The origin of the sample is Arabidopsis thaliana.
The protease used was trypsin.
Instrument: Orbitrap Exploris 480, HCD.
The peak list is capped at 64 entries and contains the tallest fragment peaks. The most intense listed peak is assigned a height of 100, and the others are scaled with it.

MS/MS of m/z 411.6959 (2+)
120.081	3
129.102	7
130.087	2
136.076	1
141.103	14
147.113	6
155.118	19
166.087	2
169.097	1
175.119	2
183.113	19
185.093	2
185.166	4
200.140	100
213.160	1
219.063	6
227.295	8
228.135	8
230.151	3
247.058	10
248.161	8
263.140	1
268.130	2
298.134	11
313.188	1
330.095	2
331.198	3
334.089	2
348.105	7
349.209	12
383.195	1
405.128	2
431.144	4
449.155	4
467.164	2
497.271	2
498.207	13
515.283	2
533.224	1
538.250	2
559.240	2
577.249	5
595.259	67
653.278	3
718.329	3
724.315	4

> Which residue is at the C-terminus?
K, that is, lysine.

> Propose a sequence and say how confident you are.
NIPC[Methylthio]TTK
Conf.: 0.99
Other candidates: none in contention

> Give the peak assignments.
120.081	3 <unassigned>
129.102	7 <y1-H2O>
130.087	2 <y1-NH3>
136.076	1 <unassigned>
141.103	14 <unassigned>
147.113	6 <y1>
155.118	19 <unassigned>
166.087	2 <unassigned>
169.097	1 <unassigned>
175.119	2 <unassigned>
183.113	19 <unassigned>
185.093	2 <unassigned>
185.166	4 <unassigned>
200.140	100 <a2>
213.160	1 <unassigned>
219.063	6 <int. PC[Methylthio]-CO>
227.295	8 <unassigned>
228.135	8 <b2>
230.151	3 <y2-H2O>
247.058	10 <int. PC[Methylthio]>
248.161	8 <y2>
263.140	1 <unassigned>
268.130	2 <unassigned>
298.134	11 <y5 2+>
313.188	1 <unassigned>
330.095	2 <int. PC[Methylthio]T-H2O>
331.198	3 <y3-H2O>
334.089	2 <unassigned>
348.105	7 <int. PC[Methylthio]T>
349.209	12 <y3>
383.195	1 <unassigned>
405.128	2 <unassigned>
431.144	4 <unassigned>
449.155	4 <int. PC[Methylthio]TT>
467.164	2 <unassigned>
497.271	2 <unassigned>
498.207	13 <y4>
515.283	2 <unassigned>
533.224	1 <unassigned>
538.250	2 <unassigned>
559.240	2 <unassigned>
577.249	5 <y5-H2O>
595.259	67 <y5>
653.278	3 <unassigned>
718.329	3 <unassigned>
724.315	4 <unassigned>

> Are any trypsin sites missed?
Zero missed sites.

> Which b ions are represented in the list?
b2.